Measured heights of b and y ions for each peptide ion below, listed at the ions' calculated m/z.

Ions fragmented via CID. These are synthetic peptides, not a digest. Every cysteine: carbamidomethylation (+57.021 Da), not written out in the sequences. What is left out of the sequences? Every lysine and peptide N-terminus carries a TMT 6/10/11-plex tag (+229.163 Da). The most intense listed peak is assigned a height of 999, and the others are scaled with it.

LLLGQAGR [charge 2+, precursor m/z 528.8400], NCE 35
175.119; 110 "y1"
216.122; 10 "y4^2"
232.140; 20 "y2"
303.178; 50 "y3"
343.254; 559 "b1"
431.236; 40 "y4"
456.338; 599 "b2"
488.258; 450 "y5"
569.422; 529 "b3"
601.342; 549 "y6"
626.444; 170 "b4"
714.426; 999 "y7"
754.502; 440 "b5"
825.540; 320 "b6"
882.561; 280 "b7"

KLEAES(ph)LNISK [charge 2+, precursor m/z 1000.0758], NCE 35
376.276; 659 "y1"
402.263; 40 "y5^2"
463.308; 549 "y2"
515.321; 30 "b5^2"
550.284; 20 "y7^2"
576.392; 250 "y3"
587.428; 509 "b1"
598.820; 20 "b6^2"
655.362; 50 "b7^2"
690.435; 410 "y4"
700.512; 320 "b2"
706.865; 40 "y10^2"
712.384; 40 "b8^2"
768.926; 210 "b9^2"
803.519; 719 "y5"
812.442; 999 "b10^2"
829.555; 829 "b3"
900.592; 450 "b4"
970.517; 450 "y6"
1029.635; 819 "b5"
1099.560; 270 "y7"
1170.597; 260 "y8"
1196.633; 20 "b6"
1299.640; 40 "y9"
1309.717; 20 "b7"
1412.724; 150 "y10"
1423.760; 120 "b8"
1536.844; 200 "b9"
1623.876; 10 "b10"

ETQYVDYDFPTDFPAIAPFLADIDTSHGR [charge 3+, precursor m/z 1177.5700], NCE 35
393.199; 30 "y7^2"
456.231; 40 "y4"
486.231; 20 "y9^2"
542.773; 80 "y10^2"
557.279; 80 "y5"
588.319; 100 "b3"
664.833; 200 "y12^2"
672.306; 30 "y6"
700.352; 100 "y13^2"
751.382; 100 "b4"
756.894; 40 "y14^2"
785.390; 160 "y7"
792.412; 50 "y15^2"
840.939; 230 "y16^2"
850.451; 80 "b5"
900.417; 100 "y8"
914.473; 260 "y17^2"
965.478; 240 "b6"
971.454; 140 "y9"
971.987; 120 "y18^2"
1071.037; 250 "y20^2"
1084.538; 170 "y10"
1128.541; 220 "b7"
1144.571; 849 "y21^2"
1202.084; 60 "y22^2"
1231.607; 90 "y11"
1243.568; 450 "b8"
1283.616; 130 "y23^2"
1328.659; 999 "y12"
1341.130; 70 "y24^2"
1390.636; 639 "b9"
1399.696; 589 "y13"
1487.689; 20 "b10"
1512.781; 50 "y14"
1583.818; 60 "y15"
1586.749; 60 "y28^2"
1588.737; 10 "b11"
1650.285; 50 "b27^2"
1680.870; 250 "y16"
1703.764; 160 "b12"
1827.939; 20 "y17"
1850.832; 410 "b13"
1947.885; 10 "b14"

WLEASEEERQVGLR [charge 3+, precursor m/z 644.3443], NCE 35
286.679; 27 "y5^2"
288.203; 41 "y2"
345.224; 219 "y3"
416.250; 233 "b1"
429.251; 821 "y7^2"
444.293; 192 "y4"
493.773; 329 "y8^2"
529.334; 287 "b2"
558.294; 82 "y9^2"
572.352; 315 "y5"
601.810; 110 "y10^2"
637.328; 329 "y11^2"
658.376; 588 "b3"
680.341; 274 "b9^2"
701.850; 150 "y12^2"
728.453; 55 "y6"
729.413; 342 "b4"
744.370; 301 "b10^2"
758.392; 534 "y13^2"
793.904; 329 "b11^2"
816.445; 219 "b5"
822.415; 931 "b12^2"
857.495; 68 "y7"
878.957; 999 "b13^2"
945.488; 329 "b6"
986.538; 14 "y8"
1074.531; 410 "b7"
1115.580; 14 "y9"
1202.612; 14 "y10"
1203.573; 123 "b8"

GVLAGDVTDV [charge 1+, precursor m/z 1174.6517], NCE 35
386.260; 70 "b2"
499.344; 140 "b3"
570.381; 150 "b4"
627.403; 60 "b5"
742.430; 919 "b6"
789.399; 10 "y8"
841.498; 310 "b7"
942.546; 210 "b8"
1057.573; 999 "b9"

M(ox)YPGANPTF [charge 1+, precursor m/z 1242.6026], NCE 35
377.206; 40 "b1"
540.269; 220 "b2"
637.322; 10 "b3"
694.343; 40 "b4"
703.341; 549 "y7"
765.380; 220 "b5"
866.404; 390 "y8"
879.423; 999 "b6"
976.476; 40 "b7"
1077.524; 280 "b8"

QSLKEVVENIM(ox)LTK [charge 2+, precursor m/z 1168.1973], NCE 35
915.603; 500 "b4"
1044.645; 999 "b5"
1143.714; 500 "b6"
1242.782; 500 "b7"
1371.825; 999 "b8"
1598.952; 999 "b10"

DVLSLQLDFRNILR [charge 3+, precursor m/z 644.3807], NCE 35
288.203; 10 "y2"
345.197; 40 "b1"
401.287; 40 "y3"
409.753; 999 "y6^2"
444.266; 40 "b2"
467.267; 20 "y7^2"
515.330; 80 "y4"
523.809; 20 "y8^2"
557.350; 80 "b3"
587.838; 20 "y9^2"
687.896; 20 "y11^2"
708.906; 30 "b10^2"
744.438; 30 "y12^2"
757.466; 60 "b5"
765.927; 80 "b11^2"
793.972; 100 "y13^2"
818.500; 20 "y6"
822.470; 160 "b12^2"
879.012; 300 "b13^2"
885.524; 60 "b6"
998.608; 20 "b7"
1113.635; 240 "b8"

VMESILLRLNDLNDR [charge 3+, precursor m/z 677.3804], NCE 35
329.239; 59 "b1"
404.189; 12 "y3"
460.279; 36 "b2"
508.268; 12 "y8^2"
517.273; 725 "y4"
564.810; 24 "y9^2"
586.357; 83 "b8^2"
589.322; 143 "b3"
621.352; 24 "y10^2"
632.300; 36 "y5"
642.899; 24 "b9^2"
699.921; 36 "b10^2"
721.410; 131 "y12^2"
746.343; 71 "y6"
757.434; 809 "b11^2"
785.931; 36 "y13^2"
789.438; 119 "b5"
813.976; 83 "b12^2"
851.451; 71 "y14^2"
859.427; 107 "y7"
870.998; 48 "b13^2"
902.522; 119 "b6"
928.511; 999 "b14^2"
1015.528; 24 "y8"

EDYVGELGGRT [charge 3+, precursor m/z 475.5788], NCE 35
252.150; 70 "y5^2"
316.672; 23 "y6^2"
333.188; 151 "y3"
345.182; 209 "y7^2"
359.213; 58 "b1"
390.210; 999 "y4"
394.717; 35 "y8^2"
503.294; 465 "y5"
632.336; 151 "y6"
637.303; 116 "b3"
653.335; 58 "b10^2"
689.358; 500 "y7"
736.371; 23 "b4"
793.393; 23 "b5"

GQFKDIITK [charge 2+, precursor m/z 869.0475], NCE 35
287.192; 20 "b1"
376.276; 160 "y1"
415.250; 40 "b2"
477.323; 260 "y2"
517.805; 180 "b5^2"
562.319; 40 "b3"
574.347; 40 "b6^2"
588.392; 20 "y6^2"
590.407; 110 "y3"
630.889; 110 "b7^2"
661.926; 80 "y7^2"
681.413; 40 "b8^2"
703.492; 799 "y4"
725.955; 60 "y8^2"
818.518; 220 "y5"
919.577; 110 "b4"
1034.604; 999 "b5"
1147.688; 120 "b6"
1175.776; 30 "y6"
1260.772; 190 "b7"
1322.845; 40 "y7"
1361.819; 90 "b8"

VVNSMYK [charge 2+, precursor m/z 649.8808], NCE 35
329.239; 619 "b1"
376.276; 300 "y1"
428.307; 360 "b2"
485.765; 20 "y6^2"
539.339; 410 "y2"
542.350; 280 "b3"
629.382; 340 "b4"
670.380; 200 "y3"
757.412; 340 "y4"
760.422; 290 "b5"
871.455; 679 "y5"
923.486; 220 "b6"
970.523; 999 "y6"